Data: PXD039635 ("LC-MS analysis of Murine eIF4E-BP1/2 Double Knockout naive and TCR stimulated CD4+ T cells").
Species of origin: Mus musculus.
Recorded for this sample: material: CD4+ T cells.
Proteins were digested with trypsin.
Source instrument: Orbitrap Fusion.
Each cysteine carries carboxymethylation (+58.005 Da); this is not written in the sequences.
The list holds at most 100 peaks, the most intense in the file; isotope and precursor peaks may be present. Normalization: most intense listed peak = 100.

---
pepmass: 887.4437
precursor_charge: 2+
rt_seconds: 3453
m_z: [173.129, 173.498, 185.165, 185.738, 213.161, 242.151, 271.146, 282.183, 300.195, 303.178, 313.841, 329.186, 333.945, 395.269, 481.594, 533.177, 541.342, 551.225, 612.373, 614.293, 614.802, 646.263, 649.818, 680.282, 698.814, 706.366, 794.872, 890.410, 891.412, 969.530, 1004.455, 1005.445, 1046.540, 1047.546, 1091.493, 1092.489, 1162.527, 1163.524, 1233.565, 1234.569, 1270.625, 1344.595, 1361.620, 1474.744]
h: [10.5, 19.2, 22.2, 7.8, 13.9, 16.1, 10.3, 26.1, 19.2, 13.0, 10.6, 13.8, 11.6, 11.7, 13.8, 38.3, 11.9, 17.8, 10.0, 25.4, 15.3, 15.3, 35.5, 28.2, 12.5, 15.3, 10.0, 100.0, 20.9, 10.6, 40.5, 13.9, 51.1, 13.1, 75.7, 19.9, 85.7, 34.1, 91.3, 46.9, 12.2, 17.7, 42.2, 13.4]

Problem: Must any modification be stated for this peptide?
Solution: None.

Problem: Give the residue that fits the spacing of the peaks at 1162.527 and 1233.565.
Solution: The observed gap, 71.038, agrees with the residue mass of alanine (A), 71.037.

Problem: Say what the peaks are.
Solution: 185.165 a2, 213.161 b2, 242.151 internal LQ, 282.183 b3-H2O, 300.195 b3, 303.178 y2, 329.186 internal SLQ, 395.269 b4-H2O, 541.342 b5, 551.225 y4, 612.373 b6, 680.282 y5, 890.410 y7, 891.412 y7 isotope, 1004.455 y8, 1091.493 y9, 1092.489 y9 isotope, 1162.527 y10, 1163.524 y10 isotope, 1233.565 y11, 1234.569 y11 isotope, 1344.595 y12-NH3, 1361.620 y12

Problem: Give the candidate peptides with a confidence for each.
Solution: IVSLQAASNPIECSQR, 99%

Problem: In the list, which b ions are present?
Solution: b2, b3, b5 and b6.

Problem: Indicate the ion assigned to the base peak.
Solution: Peak at m/z 890.410, assigned y7: the last 7 residues (PIECSQR), charge 1+.

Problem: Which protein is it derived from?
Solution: Nuclear factor of activated T-cells, cytoplasmic 2 (Nfatc2, Q60591), residues 559 to 574.